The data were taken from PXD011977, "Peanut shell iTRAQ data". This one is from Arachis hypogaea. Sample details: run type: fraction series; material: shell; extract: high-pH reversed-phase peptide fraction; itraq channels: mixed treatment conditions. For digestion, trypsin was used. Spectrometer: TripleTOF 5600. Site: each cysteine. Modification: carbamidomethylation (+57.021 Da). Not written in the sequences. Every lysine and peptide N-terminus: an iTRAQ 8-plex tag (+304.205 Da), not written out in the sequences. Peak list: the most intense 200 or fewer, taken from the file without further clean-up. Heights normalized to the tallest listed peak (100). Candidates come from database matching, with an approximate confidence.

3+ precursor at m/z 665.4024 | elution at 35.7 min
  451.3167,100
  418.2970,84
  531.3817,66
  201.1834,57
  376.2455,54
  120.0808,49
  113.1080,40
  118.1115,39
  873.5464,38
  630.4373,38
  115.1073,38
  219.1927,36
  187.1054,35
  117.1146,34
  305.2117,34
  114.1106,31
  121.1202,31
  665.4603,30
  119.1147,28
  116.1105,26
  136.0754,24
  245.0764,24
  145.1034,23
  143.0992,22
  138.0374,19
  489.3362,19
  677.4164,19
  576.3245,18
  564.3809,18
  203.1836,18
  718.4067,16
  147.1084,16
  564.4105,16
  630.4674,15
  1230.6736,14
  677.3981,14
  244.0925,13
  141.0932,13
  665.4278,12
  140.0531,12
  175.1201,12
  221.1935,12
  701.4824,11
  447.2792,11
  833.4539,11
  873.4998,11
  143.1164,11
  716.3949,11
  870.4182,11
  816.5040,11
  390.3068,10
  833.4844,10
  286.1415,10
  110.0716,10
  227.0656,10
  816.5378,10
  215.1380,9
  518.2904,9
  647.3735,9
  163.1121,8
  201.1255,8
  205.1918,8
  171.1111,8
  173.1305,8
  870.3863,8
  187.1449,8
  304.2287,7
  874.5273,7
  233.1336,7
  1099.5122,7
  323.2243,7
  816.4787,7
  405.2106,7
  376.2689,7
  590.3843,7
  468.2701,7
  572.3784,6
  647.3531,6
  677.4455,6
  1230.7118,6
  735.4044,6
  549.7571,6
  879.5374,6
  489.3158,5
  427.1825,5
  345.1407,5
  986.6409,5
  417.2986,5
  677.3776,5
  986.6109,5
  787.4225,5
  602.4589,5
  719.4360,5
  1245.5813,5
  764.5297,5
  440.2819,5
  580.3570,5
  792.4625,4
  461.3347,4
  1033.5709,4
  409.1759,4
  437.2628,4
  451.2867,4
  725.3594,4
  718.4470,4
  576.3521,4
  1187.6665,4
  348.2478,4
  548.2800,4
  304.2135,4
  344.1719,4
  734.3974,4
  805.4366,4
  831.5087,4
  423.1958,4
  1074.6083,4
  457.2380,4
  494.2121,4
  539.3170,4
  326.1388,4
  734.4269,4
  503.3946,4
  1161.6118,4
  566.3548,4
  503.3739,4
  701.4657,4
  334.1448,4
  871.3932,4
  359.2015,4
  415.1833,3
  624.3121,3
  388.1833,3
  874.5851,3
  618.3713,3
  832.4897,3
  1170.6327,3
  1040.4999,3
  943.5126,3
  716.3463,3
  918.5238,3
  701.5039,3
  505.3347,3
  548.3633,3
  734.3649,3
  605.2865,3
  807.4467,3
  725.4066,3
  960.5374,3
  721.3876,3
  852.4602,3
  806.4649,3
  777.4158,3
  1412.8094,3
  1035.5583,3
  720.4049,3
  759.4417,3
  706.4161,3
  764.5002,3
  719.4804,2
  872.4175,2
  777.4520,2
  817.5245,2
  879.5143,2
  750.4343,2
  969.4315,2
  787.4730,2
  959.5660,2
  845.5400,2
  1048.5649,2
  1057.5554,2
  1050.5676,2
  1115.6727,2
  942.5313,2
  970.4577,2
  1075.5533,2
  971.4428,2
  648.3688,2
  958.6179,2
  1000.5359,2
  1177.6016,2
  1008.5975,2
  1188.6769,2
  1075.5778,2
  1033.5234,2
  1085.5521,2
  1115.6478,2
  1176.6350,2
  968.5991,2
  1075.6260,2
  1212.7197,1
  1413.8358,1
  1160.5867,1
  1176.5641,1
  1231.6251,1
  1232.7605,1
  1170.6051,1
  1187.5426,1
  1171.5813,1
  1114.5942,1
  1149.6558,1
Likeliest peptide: IIVADGLEDVTIK, 99%
PTMs: only the fixed ones; Mass error: -3.4 ppm; Bond coverage: 11 of 12
What each peak is: y(1) (451.3167), b(1) (418.2970), b(2) (531.3817), tag reporter (113.1080), tag reporter (118.1115), b(6) (873.5464), b(3) (630.4373), tag reporter (115.1073), tag reporter (117.1146), cleaved tag (305.2117), tag reporter (114.1106), tag reporter (121.1202), tag reporter (119.1147), tag reporter (116.1105), y(2) (564.4105), b(9) (1230.6736), int. ADG (244.0925), b(4) (701.4824), b(5) (816.5040), a(1) (390.3068), int. VAD (286.1415), y(9)++ (647.3735), y(5) (879.5374), b(7) (986.6109), a(3) (602.4589), y(4) (764.5297), y(5)++ (440.2819), a(2) (503.3946), int. DGLE (415.1833), b(11)-H2O (1412.8094), a(6) (845.5400), a(7) (958.6179), y(6) (1008.5975), b(8) (1115.6478), b(7)-H2O (968.5991)